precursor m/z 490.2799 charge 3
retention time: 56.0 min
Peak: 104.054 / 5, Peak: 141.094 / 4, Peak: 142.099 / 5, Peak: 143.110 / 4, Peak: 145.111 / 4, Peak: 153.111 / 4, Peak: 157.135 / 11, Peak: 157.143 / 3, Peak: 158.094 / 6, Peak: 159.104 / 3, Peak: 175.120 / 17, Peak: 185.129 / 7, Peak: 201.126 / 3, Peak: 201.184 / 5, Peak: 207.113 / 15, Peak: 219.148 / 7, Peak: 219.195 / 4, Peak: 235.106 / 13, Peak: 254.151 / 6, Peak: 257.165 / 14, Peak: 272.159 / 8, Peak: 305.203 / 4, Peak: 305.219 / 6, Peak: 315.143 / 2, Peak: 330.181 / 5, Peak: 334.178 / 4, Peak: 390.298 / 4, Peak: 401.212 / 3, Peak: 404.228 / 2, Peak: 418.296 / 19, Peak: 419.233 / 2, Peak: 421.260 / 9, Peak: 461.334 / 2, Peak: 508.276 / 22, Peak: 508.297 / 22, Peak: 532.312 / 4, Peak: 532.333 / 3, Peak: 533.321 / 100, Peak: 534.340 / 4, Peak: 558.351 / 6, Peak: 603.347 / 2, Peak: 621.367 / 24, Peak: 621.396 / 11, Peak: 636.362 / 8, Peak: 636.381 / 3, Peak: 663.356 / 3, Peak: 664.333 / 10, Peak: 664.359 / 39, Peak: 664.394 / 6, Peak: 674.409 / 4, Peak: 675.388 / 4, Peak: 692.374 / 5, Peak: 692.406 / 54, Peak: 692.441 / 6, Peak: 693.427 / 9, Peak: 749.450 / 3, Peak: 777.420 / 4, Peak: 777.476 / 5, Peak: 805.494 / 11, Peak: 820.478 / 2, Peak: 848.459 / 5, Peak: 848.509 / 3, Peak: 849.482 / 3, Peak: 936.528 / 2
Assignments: [(175.120, "y1 +R"), (421.260, "y3 +FV"), (508.297, "y4 +S"), (621.367, "y5 +L"), (692.406, "y6 +A"), (805.494, "y7 +I"), (936.528, "y8 +M"), (418.296, "b1 +(itraq8)-I"), (533.321, "b2 +D"), (664.359, "b3 +M"), (158.094, "y1-NH3"), (257.165, "y2-NH3"), (404.228, "y3-NH3"), (674.409, "y6-H2O"), (675.388, "y6-NH3"), (390.298, "a1"), (636.362, "a3"), (157.135, "internal-IA-CO"), (185.129, "internal-IA"), (207.113, "internal-SF-CO"), (235.106, "internal-SF"), (254.151, "internal-ALS-H2O"), (272.159, "internal-ALS"), (104.054, "Imm-M")]
Match: (itraq8)-IDMIALSFVR
Assignment confidence: confident
Modified residues: an iTRAQ 8-plex tag on the N-terminus
Molecular formula: C60[13C]7H113N16[15N]O17S
Calculated monoisotopic mass: 1467.8426 Da
Mass error: -16.8 ppm
Intensity explained: 67%
Precursor neutral mass: 1467.818 Da
Residues whose order the peaks leave open: F8-V9

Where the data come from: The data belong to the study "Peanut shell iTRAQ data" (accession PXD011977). This one is from Arachis hypogaea. Enzymatic digestion was performed using trypsin. Instrument = TripleTOF 5600.